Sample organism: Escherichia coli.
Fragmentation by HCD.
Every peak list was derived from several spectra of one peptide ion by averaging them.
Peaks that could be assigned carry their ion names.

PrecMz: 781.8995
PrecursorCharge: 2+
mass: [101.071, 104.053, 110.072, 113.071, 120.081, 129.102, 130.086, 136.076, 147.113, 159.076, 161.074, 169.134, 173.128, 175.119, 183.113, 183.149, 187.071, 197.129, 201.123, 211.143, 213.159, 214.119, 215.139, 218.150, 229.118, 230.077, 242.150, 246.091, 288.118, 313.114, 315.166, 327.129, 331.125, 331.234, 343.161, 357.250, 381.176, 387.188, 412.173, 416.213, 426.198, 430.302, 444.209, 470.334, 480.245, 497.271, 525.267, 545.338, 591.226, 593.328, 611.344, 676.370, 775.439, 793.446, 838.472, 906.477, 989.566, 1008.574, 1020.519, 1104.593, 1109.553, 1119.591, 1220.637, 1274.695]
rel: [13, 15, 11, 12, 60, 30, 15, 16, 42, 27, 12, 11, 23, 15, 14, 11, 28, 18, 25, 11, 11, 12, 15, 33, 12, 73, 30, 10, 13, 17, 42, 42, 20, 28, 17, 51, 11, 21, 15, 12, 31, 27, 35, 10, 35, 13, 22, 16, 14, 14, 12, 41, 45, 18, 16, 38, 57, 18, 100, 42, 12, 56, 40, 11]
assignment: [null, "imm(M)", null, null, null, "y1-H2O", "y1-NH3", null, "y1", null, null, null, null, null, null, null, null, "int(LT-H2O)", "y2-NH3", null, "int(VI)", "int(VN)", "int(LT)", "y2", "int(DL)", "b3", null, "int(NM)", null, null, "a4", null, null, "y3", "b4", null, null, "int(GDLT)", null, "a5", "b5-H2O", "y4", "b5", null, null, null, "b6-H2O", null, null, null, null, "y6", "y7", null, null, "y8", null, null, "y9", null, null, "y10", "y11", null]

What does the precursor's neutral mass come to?
With 1.00728 as the proton mass, (m/z − 1.00728) × 2 = 1561.784 Da.

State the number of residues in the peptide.
Residue count: 15.

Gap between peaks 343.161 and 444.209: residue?
Spacing 101.048 -> threonine (T), residue mass 101.048.

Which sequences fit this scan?
GGDLTVNMVMDVIAK
Confidence: 99%
Other possibilities: none